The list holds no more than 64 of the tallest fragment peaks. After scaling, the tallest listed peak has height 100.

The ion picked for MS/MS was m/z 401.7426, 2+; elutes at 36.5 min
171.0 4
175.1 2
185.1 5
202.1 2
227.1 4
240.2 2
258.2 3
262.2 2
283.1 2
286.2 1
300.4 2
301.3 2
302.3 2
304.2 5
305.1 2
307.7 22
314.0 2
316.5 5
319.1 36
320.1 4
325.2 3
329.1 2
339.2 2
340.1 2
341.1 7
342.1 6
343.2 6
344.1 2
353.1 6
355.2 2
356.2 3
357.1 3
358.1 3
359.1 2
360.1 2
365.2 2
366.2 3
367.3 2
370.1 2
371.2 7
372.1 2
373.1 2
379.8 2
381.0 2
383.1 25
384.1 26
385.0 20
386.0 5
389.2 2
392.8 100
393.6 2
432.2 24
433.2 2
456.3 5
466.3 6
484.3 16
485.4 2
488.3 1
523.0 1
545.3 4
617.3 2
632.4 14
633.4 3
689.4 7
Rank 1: EKLLGSR
Chance of being right: 0.55
Lower-ranked matches: ASVLLGSR, 0.20
Observed mass: 801.471 Da
Peak assignments (best match):
b_2 258.2
y_2 262.2
y_3 319.1
a_3 343.2
b_3-H2O 353.1
b_3 371.2
b_3 isotope 372.1
precursor-H2O^2+ 392.8
y_4 432.2
y_4 isotope 433.2
a_4 456.3
b_4-H2O 466.3
b_4 484.3
b_4 isotope 485.4
y_5 545.3

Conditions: The enzyme used for digestion was trypsin. For these measurements the instrument was LTQ Orbitrap Velos and fragmentation was done by CID. Expect fragment mass errors of up to 0.5 m/z.